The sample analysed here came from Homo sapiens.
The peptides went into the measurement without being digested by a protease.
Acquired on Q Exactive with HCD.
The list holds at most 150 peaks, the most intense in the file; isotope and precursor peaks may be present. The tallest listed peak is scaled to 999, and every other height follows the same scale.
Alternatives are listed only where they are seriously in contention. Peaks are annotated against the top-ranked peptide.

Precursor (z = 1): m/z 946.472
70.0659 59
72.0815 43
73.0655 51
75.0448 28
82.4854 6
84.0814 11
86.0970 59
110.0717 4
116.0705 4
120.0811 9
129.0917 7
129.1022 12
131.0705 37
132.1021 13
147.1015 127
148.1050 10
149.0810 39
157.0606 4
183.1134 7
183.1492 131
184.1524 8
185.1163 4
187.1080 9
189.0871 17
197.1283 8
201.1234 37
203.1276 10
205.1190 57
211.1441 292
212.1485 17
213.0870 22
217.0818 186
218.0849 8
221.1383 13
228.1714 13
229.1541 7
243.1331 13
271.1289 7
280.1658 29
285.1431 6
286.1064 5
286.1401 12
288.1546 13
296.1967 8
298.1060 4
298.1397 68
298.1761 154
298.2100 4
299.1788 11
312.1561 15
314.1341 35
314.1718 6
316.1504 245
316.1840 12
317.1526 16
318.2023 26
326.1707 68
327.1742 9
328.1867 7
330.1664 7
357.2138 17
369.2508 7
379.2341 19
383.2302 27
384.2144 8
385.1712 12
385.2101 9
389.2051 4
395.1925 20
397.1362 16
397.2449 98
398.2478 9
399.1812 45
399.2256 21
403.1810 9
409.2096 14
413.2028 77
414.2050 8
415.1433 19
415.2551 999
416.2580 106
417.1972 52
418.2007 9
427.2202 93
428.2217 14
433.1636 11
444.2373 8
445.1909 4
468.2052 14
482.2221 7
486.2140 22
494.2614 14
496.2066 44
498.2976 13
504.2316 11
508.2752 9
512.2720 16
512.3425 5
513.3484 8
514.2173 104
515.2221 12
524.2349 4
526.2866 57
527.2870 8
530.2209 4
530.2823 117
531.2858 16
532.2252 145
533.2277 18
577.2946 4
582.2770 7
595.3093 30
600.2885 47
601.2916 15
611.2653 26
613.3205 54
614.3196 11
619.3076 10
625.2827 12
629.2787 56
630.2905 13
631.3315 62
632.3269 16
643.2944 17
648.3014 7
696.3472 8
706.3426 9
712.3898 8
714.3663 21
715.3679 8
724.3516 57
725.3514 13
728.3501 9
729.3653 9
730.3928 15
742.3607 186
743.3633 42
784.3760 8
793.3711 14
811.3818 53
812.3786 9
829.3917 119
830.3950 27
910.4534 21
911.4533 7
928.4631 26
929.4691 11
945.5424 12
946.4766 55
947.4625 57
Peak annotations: 70.0659 = Imm-P, 72.0815 = Imm-V, 86.0970 = Imm-L/I, 183.1134 = VT-H2O internal, 183.1492 = PL-CO internal, 184.1524 = PL-CO internal isotope, 187.1080 = y2-H2O+, 189.0871 = a2+, 201.1234 = VT internal, 205.1190 = y2+, 211.1441 = PL internal, 212.1485 = PL internal isotope, 213.0870 = DP internal, 217.0818 = b2+, 218.0849 = b2+ isotope, 280.1658 = PLS-H2O internal, 288.1546 = a3+, 298.1761 = PLS internal, 299.1788 = PLS internal isotope, 312.1561 = EVT-H2O internal, 314.1341 = TDP internal, 316.1504 = b3+, 317.1526 = b3+ isotope, 318.2023 = y3+, 326.1707 = DPL internal, 327.1742 = DPL internal isotope, 330.1664 = EVT internal, 389.2051 = a4+, 397.2449 = y4-H2O+, 398.2478 = y4-H2O+ isotope, 413.2028 = VTDP internal, 414.2050 = VTDP internal isotope, 415.2551 = y4+, 416.2580 = y4+ isotope, 417.1972 = b4+, 418.2007 = b4+ isotope, 427.2202 = TDPL internal, 428.2217 = TDPL internal isotope, 445.1909 = EVTD internal, 504.2316 = a5+, 512.2720 = y5-H2O+, 514.2173 = b5-H2O+, 515.2221 = b5-H2O+ isotope, 530.2823 = y5+, 531.2858 = y5+ isotope, 532.2252 = b5+, 533.2277 = b5+ isotope, 611.2653 = b6-H2O+, 613.3205 = y6-H2O+, 614.3196 = y6-H2O+ isotope, 629.2787 = b6+, 631.3315 = y6+, 712.3898 = y7-H2O+, 714.3663 = a7+, 715.3679 = a7+ isotope, 724.3516 = b7-H2O+, 725.3514 = b7-H2O+ isotope, 730.3928 = y7+, 742.3607 = b7+, 743.3633 = b7+ isotope, 811.3818 = b8-H2O+, 812.3786 = b8-H2O+ isotope, 829.3917 = b8+, 830.3950 = b8+ isotope, 928.4631 = parent-H2O+, 929.4691 = parent-H2O+ isotope, 946.4766 = parent+
Best hit: SEVTDPLSV (prob. 99%)
Intensity explained: 76%
Cleavages seen: 7 of 8
Source protein: Peroxisomal targeting signal 1 receptor (PEX5, P50542)
Species: Homo sapiens
Measured neutral mass: 945.465 Da
Order not fixed by the main ion series: S1-E2